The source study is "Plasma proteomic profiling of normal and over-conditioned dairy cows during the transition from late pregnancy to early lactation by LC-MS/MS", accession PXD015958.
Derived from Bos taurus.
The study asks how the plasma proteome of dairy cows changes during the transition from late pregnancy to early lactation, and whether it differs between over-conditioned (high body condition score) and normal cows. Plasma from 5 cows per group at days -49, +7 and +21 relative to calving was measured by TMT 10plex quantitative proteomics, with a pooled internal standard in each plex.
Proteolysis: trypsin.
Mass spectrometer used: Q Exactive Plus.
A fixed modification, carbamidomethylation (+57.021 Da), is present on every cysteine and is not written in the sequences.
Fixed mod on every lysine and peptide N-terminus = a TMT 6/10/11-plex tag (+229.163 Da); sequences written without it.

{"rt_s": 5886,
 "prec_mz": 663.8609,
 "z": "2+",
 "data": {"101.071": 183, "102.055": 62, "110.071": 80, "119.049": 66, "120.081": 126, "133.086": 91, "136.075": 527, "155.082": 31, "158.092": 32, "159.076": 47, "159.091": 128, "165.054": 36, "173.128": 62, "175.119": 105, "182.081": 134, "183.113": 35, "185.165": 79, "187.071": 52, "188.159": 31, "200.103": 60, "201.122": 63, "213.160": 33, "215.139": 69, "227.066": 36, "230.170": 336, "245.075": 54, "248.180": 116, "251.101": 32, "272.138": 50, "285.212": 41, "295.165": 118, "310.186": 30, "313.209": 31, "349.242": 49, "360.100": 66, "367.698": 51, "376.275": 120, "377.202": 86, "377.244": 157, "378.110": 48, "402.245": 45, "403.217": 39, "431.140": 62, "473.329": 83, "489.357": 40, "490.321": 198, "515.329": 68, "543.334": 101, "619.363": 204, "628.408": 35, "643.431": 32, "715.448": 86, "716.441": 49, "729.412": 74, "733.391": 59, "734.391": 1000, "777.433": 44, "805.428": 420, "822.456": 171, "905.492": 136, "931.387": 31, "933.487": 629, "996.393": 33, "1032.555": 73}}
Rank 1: FIEDAQVLY - secure
Intensity explained: 63%
Cleavages seen: 7 of 8
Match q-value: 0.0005
Observed mass: 1325.707 Da
Specificity: one end was not made by the enzyme
Stretches of unproven order: F1-I2
What each peak is:
182.081 y1
295.165 y2
490.321 b2
619.363 b3
734.391 b4
805.428 b5
933.487 b6
1032.555 b7
349.242 a1
777.433 a5
905.492 a6
159.076 DA-CO internal
185.165 VL-CO internal
187.071 DA internal
200.103 AQ internal
213.160 VL internal
227.066 ED-H2O internal
245.075 ED internal
101.071 imm(Q)
102.055 imm(E)
120.081 imm(F)
136.075 imm(Y)
230.170 cleaved tag